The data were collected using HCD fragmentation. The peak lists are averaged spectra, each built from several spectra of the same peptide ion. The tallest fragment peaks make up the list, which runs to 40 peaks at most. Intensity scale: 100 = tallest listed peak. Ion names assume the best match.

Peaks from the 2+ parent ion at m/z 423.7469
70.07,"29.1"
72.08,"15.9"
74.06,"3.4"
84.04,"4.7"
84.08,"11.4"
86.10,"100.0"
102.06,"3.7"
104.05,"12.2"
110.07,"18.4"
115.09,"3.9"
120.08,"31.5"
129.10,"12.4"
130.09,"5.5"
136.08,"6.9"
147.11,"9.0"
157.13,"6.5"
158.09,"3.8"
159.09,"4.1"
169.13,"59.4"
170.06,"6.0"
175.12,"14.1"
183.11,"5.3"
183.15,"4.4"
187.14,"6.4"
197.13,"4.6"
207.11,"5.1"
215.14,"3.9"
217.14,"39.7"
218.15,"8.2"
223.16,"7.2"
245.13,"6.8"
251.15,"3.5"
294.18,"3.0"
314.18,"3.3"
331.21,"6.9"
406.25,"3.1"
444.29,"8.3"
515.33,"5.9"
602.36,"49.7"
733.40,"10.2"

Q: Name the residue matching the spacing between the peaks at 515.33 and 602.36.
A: Gap of 87.03 observed, consistent with residue mass 87.03 for serine (S).

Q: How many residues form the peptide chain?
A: The peptide is 8 residues long.

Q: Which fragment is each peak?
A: immonium V (72.08), immonium L/I (86.10), immonium M (104.05), y1-NH3 (158.09), y1 (175.12), a2 (217.14), b2 (245.13), y3-NH3 (314.18), y3 (331.21), y4 (444.29), y5 (515.33), y6 (602.36), y7 (733.40)

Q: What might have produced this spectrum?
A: LMSALGVR
Confidence: 99%

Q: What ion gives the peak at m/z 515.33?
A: The peak at m/z 515.33 is y5: the last 5 residues (ALGVR), charge 1+.

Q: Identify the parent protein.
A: DNA translocase FtsK (ftsK, P46889), residues 1066 to 1073.